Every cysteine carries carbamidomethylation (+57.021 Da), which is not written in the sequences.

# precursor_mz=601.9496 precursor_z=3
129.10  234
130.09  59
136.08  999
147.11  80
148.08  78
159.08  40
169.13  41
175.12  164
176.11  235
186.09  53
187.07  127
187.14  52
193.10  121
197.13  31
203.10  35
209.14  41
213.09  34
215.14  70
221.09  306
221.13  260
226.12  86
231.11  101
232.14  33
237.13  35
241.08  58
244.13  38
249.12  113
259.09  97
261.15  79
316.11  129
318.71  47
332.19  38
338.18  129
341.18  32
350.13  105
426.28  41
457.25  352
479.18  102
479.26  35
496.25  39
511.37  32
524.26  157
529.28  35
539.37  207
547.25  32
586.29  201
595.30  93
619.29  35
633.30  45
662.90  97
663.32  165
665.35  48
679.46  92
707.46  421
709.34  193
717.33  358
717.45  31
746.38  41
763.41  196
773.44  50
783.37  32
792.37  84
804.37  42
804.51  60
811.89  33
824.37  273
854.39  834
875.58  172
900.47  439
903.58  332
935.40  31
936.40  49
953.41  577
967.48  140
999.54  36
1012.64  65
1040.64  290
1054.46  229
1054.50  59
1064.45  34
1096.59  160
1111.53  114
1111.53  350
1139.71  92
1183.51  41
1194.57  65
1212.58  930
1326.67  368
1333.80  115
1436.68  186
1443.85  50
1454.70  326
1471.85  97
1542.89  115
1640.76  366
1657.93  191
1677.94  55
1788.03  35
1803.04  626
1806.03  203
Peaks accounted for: 136.08 (Y immonium), 1212.58 (y(11)+), 854.39 (y(7)+), 1640.76 (y(15)+), 717.33 (y(6)+), 457.25 (y(4)+), 1111.53 (y(10)+), 1454.70 (y(13)+), 221.09 (b(2)+), 586.29 (y(5)+), 1436.68 (y(13)-H2O+), 175.12 (y(1)+), 967.48 (y(8)+), 338.18 (internal SIH), 316.11 (internal GEE), 193.10 (a(2)+), 350.13 (b(3)+), 479.18 (b(4)+), 792.37 (y(14)++), 1194.57 (y(11)-H2O+), 1054.50 (y(9)+), 811.89 (y(15)-H2O++), 783.37 (y(14)-H2O++)
Peptide candidates: {"YGEEITGSIHMEPNAR": 0.99}
Elemental formula: C76H118N22O27S; Intensity explained: 41%; Observed mass: 1802.827 Da

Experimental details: Species: Nematostella vectensis. For digestion, trypsin was used. Which instrument? Q Exactive. Note that fragments of known charge are reported as if singly charged.